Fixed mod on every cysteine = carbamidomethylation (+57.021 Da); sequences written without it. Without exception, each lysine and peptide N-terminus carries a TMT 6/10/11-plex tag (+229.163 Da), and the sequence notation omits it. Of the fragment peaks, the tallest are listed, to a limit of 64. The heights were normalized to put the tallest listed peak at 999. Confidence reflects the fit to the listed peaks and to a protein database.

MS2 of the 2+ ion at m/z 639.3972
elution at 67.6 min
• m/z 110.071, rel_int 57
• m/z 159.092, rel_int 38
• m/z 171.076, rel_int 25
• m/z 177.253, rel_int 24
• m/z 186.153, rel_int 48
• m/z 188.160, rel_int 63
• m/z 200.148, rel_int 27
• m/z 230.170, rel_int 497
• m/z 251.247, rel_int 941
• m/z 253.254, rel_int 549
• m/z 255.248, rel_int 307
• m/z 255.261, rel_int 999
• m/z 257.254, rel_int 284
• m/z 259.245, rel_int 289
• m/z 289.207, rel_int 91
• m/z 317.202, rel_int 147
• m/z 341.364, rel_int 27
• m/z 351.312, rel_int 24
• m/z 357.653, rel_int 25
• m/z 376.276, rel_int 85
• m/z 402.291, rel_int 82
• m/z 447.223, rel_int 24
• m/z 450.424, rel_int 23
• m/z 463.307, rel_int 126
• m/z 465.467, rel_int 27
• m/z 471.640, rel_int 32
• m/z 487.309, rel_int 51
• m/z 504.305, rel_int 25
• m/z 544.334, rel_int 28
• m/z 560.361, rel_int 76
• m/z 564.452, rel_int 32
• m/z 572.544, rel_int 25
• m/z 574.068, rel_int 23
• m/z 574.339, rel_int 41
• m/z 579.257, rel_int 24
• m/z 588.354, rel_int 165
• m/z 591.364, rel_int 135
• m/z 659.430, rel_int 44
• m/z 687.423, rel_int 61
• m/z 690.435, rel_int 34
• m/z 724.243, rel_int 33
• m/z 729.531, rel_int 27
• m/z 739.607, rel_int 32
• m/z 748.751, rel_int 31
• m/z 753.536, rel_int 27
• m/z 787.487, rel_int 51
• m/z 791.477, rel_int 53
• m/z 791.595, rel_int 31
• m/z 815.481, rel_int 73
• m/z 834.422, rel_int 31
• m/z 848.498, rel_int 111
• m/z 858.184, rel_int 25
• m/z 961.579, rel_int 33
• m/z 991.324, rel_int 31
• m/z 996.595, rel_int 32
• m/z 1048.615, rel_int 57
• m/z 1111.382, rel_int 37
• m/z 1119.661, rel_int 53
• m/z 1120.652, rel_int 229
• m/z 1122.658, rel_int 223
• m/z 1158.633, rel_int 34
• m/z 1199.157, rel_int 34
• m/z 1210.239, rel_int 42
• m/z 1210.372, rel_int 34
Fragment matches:
  376.276 y1 +K
  463.307 y2 +S
  591.364 y3 +Q
  690.435 y4 +V
  791.477 y5 +T
  848.498 y6 +G
  961.579 y7 +I
  317.202 b1 +S
  487.309 b3 +IG
  588.354 b4 +T
  687.423 b5 +V
  815.481 b6 +Q
  574.339 y3-NH3
  289.207 a1
  402.291 a2
  560.361 a4
  659.430 a5
  787.487 a6
  230.170 intact tag
Interpretation: SIGTVQSK
Reliability: near certain
Modifications: only the fixed ones
Chemical formula: C50[13C]8H102N12[15N]2O17
Calculated monoisotopic mass: 1276.7756 Da
Mass error: +3.3 ppm
Backbone bonds with an ion: 7 of 7
Protein's organism: Mytilus galloprovincialis
Order not shown by the fragments: none

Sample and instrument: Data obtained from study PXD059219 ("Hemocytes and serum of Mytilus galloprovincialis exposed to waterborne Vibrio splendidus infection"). The sample under study is from Mytilus galloprovincialis. The sample: run type: fraction series; material: hemocytes; tmt mix: 5 control and 5 Vibrio splendidus infected pools; fraction: high pH fraction 6. Proteins were digested with trypsin. Data were collected on LTQ Orbitrap Elite.